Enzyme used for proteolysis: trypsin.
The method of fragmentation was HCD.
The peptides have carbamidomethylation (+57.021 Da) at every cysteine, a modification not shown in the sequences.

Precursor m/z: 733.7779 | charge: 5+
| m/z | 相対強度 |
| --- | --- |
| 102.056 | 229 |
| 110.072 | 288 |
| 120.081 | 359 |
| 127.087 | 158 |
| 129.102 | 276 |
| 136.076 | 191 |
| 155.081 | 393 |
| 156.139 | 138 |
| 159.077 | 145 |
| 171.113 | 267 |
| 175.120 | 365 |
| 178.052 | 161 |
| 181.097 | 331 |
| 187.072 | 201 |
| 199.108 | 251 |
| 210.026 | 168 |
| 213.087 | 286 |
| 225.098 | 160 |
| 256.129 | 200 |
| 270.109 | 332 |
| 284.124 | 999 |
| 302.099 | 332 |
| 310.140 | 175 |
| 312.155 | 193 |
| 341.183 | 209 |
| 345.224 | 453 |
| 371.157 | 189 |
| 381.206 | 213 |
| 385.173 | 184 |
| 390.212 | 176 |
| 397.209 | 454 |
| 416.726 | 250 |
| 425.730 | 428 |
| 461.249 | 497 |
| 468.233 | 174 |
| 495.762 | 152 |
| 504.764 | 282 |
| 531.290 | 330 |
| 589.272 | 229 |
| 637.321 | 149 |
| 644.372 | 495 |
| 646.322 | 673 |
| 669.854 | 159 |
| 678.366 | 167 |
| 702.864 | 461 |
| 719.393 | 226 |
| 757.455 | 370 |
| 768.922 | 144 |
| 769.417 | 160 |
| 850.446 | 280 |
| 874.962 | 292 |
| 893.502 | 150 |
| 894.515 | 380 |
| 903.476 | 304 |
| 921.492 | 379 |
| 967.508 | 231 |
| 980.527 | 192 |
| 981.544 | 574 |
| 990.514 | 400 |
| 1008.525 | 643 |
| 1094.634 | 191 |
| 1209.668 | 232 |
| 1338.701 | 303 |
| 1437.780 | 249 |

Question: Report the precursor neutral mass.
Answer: The expression (m/z − 1.00728) × 5 evaluates to 3663.853 Da.

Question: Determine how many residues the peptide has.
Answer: Length: 36 residues.

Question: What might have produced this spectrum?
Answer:
1) SHRSPLTAASPGELPTEGAGPDVVEDISHLLADVAR (99%)

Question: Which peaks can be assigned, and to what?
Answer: 102.056 -> imm E; 110.072 -> imm H; 127.087 -> int(PG-CO); 155.081 -> int(PG); 159.077 -> int(AS); 171.113 -> int(VA); 175.120 -> y1; 181.097 -> int(PT-H2O); 187.072 -> int(GE); 199.108 -> int(PT); 213.087 -> int(PD); 225.098 -> b2; 256.129 -> int(ASP); 270.109 -> int(GPD); 284.124 -> int(PGE); 312.155 -> int(PDV); 345.224 -> y3; 371.157 -> int(SPGE); 385.173 -> int(PTEG); 390.212 -> b7 2+; 397.209 -> int(PGEL); 416.726 -> b8-H2O 2+; 425.730 -> b8 2+; 461.249 -> b9 2+; 468.233 -> b4; 495.762 -> b10-H2O 2+; 504.764 -> b10 2+; 531.290 -> y5; 637.321 -> b13-H2O 2+; 644.372 -> y6; 646.322 -> b13 2+; 669.854 -> y12 2+; 678.366 -> b6; 702.864 -> b14 2+; 719.393 -> y13 2+; 757.455 -> y7; 768.922 -> y14 2+; 769.417 -> y14 2+ 13C; 850.446 -> b8; 874.962 -> y16 2+; 894.515 -> y8; 903.476 -> y17 2+; 921.492 -> b9; 967.508 -> y19 2+; 980.527 -> a10; 981.544 -> y9; 990.514 -> b10-H2O; 1008.525 -> b10; 1094.634 -> y10; 1209.668 -> y11; 1338.701 -> y12; 1437.780 -> y13

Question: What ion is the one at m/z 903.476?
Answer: The ion at m/z 903.476 is y17 2+, corresponding to the last 17 residues (GPDVVEDISHLLADVAR), charge 2+.